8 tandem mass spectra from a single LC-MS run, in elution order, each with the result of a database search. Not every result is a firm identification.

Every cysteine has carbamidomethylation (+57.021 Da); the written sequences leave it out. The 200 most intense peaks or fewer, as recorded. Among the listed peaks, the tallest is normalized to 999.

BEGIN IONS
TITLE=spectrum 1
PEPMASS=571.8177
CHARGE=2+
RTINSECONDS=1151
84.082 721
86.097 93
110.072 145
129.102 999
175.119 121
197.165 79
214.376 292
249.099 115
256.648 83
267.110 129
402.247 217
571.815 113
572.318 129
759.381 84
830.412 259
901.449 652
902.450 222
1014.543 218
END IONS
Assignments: 175.119: y1 +R, 402.247: y4 +GIG, 759.381: y7 +QNN[Deamidated], 830.412: y8 +A, 901.449: y9 +A, 1014.543: y10 +L, 571.815: precursor(2+), 84.082: K-NH3 immonium, 86.097: L/I immonium, 572.318: precursor(2+)+i, 902.450: y9+i
Putative peptide: KLAAQNN[Deamidated]GIGR
Conf.: probable, 95%
Molecular formula: C47H83N17O16
Precursor neutral mass: 1141.621 Da
Order taken from the database: Q5-N7, G8-G10

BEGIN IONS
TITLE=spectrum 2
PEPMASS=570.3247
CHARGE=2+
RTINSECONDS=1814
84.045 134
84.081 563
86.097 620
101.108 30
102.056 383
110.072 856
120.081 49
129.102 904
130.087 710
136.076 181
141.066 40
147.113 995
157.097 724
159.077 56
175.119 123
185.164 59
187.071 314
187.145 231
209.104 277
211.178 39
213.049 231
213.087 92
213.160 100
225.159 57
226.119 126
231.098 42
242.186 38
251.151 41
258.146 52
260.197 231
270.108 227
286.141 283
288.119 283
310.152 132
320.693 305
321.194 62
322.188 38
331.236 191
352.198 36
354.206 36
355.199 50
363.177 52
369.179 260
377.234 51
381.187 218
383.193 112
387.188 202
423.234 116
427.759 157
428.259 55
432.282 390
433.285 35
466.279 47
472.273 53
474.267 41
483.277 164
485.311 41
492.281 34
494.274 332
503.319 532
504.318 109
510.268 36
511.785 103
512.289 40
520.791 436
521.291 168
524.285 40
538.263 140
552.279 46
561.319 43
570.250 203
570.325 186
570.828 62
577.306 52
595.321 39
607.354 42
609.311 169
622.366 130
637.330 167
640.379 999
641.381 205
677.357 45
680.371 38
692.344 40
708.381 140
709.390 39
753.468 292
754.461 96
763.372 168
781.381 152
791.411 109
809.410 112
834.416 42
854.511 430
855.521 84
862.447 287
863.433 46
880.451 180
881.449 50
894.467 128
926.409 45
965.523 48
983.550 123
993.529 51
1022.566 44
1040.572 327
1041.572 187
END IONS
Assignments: none made
Putative peptide: no reliable match
Precursor neutral mass: 1138.635 Da

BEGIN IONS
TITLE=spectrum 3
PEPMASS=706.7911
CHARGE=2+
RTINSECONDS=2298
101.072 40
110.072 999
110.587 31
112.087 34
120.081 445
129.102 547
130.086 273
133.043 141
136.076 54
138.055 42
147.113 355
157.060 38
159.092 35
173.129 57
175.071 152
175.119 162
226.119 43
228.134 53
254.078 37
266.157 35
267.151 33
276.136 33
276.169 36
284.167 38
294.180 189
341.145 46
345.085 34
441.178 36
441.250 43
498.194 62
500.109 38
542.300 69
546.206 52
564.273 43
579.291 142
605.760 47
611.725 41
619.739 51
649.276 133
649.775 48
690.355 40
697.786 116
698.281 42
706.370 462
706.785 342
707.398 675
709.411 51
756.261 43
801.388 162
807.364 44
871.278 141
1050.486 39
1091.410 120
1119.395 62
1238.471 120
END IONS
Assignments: 147.113: y1 +K, 294.180: y2 +F, 441.250: y3 +F, 542.300: y4 +T, 1050.486: y8, 605.760: y9(2+) +C, 649.276: y10(2+) +S, 500.109: b4, 756.261: b6 +KQ, 871.278: b7 +D, 1119.395: b9 +TF, 129.102: y1-H2O, 130.086: y1-NH3, 276.169: y2-H2O, 345.085: b3-H2O, 175.071: a2, 1091.410: a9, 697.786: precursor-H2O(2+), 101.072: Q immonium, 120.081: F immonium, 133.043: C(cam) immonium, 649.775: y10(2+)+i, 698.281: precursor-H2O(2+)+i
Putative peptide: DSCDKQDTFFK with a sodium ion in place of a proton (+21.982 Da) (unlocalised)
Conf.: probable, 90%
Precursor neutral mass: 1411.568 Da

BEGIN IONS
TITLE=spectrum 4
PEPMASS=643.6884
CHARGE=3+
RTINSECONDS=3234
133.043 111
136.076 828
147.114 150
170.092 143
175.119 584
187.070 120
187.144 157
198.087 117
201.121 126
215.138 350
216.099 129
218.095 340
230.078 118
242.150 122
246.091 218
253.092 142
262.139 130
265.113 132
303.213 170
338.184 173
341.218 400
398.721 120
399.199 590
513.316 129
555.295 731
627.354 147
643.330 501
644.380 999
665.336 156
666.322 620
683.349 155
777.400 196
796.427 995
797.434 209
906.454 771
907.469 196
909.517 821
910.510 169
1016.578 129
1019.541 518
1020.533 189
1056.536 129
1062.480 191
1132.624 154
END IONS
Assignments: 147.114: y1 +K, 262.139: y2 +D, 399.199: y3 +H, 555.295: y5 +GV, 683.349: y6 +Q, 796.427: y7 +L, 398.721: y7(2+), 909.517: y8 +L, 777.400: b7, 906.454: b8 +E, 1019.541: b9 +L, 1132.624: b10 +L, 665.336: y6-H2O, 666.322: y6-NH3, 187.070: internal-EG, 242.150: internal-LQ, 253.092: internal-HD, 136.076: Y immonium, 797.434: y7+i
Putative peptide: KVVTYEGELLLQGVHDK via the M+1 peak
Conf.: confident, 99%
Molecular formula: C87H142N22O27
Precursor neutral mass: 1928.043 Da (M+1 peak)
Order taken from the database: K1-G7, G13-V14

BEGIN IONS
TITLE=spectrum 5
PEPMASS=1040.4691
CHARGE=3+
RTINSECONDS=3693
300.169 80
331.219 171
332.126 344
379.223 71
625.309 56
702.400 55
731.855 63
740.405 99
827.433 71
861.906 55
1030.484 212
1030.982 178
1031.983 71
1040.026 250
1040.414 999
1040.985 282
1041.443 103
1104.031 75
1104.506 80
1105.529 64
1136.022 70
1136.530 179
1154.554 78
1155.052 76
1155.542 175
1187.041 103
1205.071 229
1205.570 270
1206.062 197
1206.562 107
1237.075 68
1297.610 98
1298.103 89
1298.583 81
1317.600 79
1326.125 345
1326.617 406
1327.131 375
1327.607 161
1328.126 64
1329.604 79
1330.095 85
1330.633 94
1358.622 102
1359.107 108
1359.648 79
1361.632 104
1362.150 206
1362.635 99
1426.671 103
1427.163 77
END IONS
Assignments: 331.219: y2 +RR, 379.223: y6(2+), 731.855: y13(2+), 861.906: y15(2+) +ME, 1136.022: y19(2+), 1237.075: y21(2+) +TT, 1329.604: y23(2+) +GQ, 332.126: b3 +AME, 740.405: y6-NH3, 827.433: y7-NH3, 1330.633: y12-H2O, 1205.071: y21-CH4SO(2+), 1297.610: y23-CH4SO(2+), 1136.530: y19(2+)+i, 1205.570: y21-CH4SO(2+)+i, 1206.062: y21-CH4SO(2+)+2i, 1206.562: y21-CH4SO(2+)+3i, 1298.103: y23-CH4SO(2+)+i, 1330.095: y23(2+)+i
Putative peptide: AMEAGGQTTFCLQMENM[Oxidation]ASQASPSIERR via the M+2 peak
Conf.: likely, 80%
Alternative assignments: AMEAGGQTTFCLQM[Oxidation]ENMASQASPSIERR via the M+2 peak [unlikely, 10%]
Localization is not certain.
Precursor neutral mass: 3118.385 Da (M+2 peak)

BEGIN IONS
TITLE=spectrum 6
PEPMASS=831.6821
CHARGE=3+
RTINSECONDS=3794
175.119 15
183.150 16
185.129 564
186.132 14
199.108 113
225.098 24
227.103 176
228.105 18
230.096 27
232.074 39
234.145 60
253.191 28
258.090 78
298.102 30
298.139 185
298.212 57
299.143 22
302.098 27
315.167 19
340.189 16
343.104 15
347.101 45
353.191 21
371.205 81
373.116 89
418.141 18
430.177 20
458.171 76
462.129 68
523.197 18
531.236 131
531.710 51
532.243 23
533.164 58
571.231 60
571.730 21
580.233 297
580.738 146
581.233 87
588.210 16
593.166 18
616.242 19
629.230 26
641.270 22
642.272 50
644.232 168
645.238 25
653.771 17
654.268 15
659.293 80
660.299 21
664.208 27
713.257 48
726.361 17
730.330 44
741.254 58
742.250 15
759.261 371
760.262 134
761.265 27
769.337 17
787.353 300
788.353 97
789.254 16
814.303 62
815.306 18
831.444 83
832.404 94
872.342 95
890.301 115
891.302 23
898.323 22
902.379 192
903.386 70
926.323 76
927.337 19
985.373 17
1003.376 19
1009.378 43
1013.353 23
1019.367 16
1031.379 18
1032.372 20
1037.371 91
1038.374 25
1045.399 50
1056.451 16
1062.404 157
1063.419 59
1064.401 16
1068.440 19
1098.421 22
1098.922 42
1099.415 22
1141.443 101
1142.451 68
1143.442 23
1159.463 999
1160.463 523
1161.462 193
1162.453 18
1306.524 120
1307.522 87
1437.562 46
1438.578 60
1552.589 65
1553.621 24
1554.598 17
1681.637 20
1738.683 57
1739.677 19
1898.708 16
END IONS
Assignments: 234.145: y2 +SK, 371.205: y3 +H, 531.236: y4 +C, 659.293: y5 +Q, 730.330: y6 +A, 787.353: y7 +G, 902.379: y8 +D, 1062.404: y9 +C, 531.710: y9(2+), 1159.463: y10 +P, 580.233: y10(2+), 1306.524: y11 +F, 653.771: y11(2+), 1437.562: y12 +M, 1552.589: y13 +D, 1681.637: y14 +E, 1738.683: y15 +G, 1898.708: y16 +C, 985.373: y17(2+) +A, 1098.421: y19(2+) +PE, 185.129: b2 +AL, 298.212: b3 +L, 1056.451: b10, 353.191: y3-H2O, 642.272: y5-NH3, 769.337: y7-H2O, 1045.399: y9-NH3, 523.197: y9-NH3(2+), 1141.443: y10-H2O, 571.231: y10-H2O(2+), 199.108: internal-PE-CO, 225.098: internal-HS, 227.103: internal-PE, 230.096: internal-PC-CO, 232.074: internal-AC, 258.090: internal-PC, 298.139: internal-PEA, 302.098: internal-GED, 340.189: internal-LPE, 347.101: internal-CGE, 373.116: internal-PCD, 418.141: internal-EACG, 458.171: internal-PEAC, 462.129: internal-CGED, 644.232: internal-PEACGE, 186.132: b2+i, 228.105: internal-PE+i, 299.143: internal-PEA+i, 532.243: y4+i, 571.730: y10-H2O(2+)+i, 580.738: y10(2+)+i, 645.238: internal-PEACGE+i, 654.268: y11(2+)+i, 660.299: y5+i, 788.353: y7+i, 903.386: y8+i, 1098.922: y19(2+)+i, 1099.415: y19(2+)+2i, 1142.451: y10-H2O+i, 1160.463: y10+i, 1161.462: y10+2i, 1307.522: y11+i, 1739.677: y15+i
Putative peptide: ALLPEACGEDMFPCDGAQCHSK
Conf.: likely, 75%
Precursor neutral mass: 2492.024 Da

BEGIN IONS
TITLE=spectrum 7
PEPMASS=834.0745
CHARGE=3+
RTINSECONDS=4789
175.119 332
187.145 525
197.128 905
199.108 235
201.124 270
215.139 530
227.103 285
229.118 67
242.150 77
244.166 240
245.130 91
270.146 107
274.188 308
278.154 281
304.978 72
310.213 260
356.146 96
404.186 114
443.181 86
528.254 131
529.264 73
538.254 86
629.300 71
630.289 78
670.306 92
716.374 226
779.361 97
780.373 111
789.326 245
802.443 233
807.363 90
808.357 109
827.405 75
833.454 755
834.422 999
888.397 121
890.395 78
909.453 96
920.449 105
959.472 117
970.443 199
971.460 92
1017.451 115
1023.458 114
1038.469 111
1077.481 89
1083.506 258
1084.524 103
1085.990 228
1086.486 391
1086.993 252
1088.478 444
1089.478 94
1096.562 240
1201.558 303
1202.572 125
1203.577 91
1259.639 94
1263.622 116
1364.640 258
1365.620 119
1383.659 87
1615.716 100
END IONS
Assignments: 278.154: y2 +MK, 528.254: y4 +SY, 629.300: y5 +T, 789.326: y6 +C, 888.397: y7 +V, 1017.451: y8 +E, 1088.478: y9 +A, 1201.558: y10 +I, 1364.640: y11 +Y, 1615.716: y13 +NH, 808.357: y13(2+), 1085.990: y18(2+), 215.139: b2 +IT, 1077.481: y18-NH3(2+), 197.128: b2-H2O, 310.213: b3-H2O, 187.145: a2, 827.405: precursor-H2O(3+), 199.108: internal-PE-CO, 201.124: internal-SI, 227.103: internal-PE, 229.118: internal-EV, 356.146: internal-PEE, 443.181: internal-PEES, 670.306: internal-PEESIN, 1086.486: y18(2+)+i, 1086.993: y18(2+)+2i, 1089.478: y9+i
Putative peptide: ITLPEESINHYIAEVCTSYMK via the M+2 peak
Conf.: confident, 99%
Molecular formula: C110H172N26O36S2
Precursor neutral mass: 2499.202 Da (M+2 peak)
Order taken from the database: I1-T2, P4-I8, N9-H10, S18-Y19, M20-K21

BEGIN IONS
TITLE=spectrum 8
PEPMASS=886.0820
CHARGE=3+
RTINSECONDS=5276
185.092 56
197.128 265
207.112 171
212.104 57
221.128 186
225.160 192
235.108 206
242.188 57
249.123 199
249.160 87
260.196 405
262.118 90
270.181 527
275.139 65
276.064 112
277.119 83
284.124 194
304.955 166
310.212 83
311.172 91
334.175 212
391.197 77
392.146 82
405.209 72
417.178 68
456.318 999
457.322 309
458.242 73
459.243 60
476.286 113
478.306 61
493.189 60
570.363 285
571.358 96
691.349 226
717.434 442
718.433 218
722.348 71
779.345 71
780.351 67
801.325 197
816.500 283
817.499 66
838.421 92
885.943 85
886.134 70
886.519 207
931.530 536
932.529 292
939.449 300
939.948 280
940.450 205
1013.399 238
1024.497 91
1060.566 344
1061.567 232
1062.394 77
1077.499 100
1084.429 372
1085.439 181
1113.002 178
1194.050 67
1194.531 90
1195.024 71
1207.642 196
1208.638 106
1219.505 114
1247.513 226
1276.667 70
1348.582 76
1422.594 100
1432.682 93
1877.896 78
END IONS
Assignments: 260.196: y2 +IK, 456.318: y4 +PV, 570.363: y5 +N, 717.434: y6 +F, 816.500: y7 +V, 931.530: y8 +D, 1060.566: y9 +E, 1207.642: y10 +F, 1877.896: y16, 939.449: y16(2+), 1194.050: y20(2+), 270.181: b3 +VGI, 779.345: b7, 1013.399: b9 +PD[Cation:Na], 1084.429: b10 +A, 1247.513: b11 +Y, 242.188: a3, 1219.505: a11, 197.128: internal-PV, 207.112: internal-YA-CO, 212.104: internal-NP, 221.128: internal-TF-CO, 235.108: internal-YA, 249.123: internal-TF, 262.118: internal-FN, 276.064: internal-CD, 277.119: internal-FE, 310.212: internal-PVI, 311.172: internal-NPV, 334.175: internal-GIY, 392.146: internal-FED, 458.242: internal-VFNP, 457.322: y4+i, 718.433: y6+i, 780.351: b7+i, 817.499: y7+i, 932.529: y8+i, 939.948: y16(2+)+i, 940.450: y16(2+)+2i, 1061.567: y9+i, 1085.439: b10+i, 1208.638: y10+i
Putative peptide: VGIYACDPDAYTTFEDVFNPVIK + a sodium ion in place of a proton (+21.982 Da) (site open)
Conf.: probable, 90%
Precursor neutral mass: 2655.224 Da

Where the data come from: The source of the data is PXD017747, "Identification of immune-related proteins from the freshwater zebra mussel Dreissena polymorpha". Species: Dreissena polymorpha. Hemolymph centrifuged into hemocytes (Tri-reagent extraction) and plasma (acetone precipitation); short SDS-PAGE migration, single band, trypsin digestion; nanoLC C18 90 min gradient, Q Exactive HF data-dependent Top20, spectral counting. Cleaved with trypsin. The instrument was Q Exactive HF.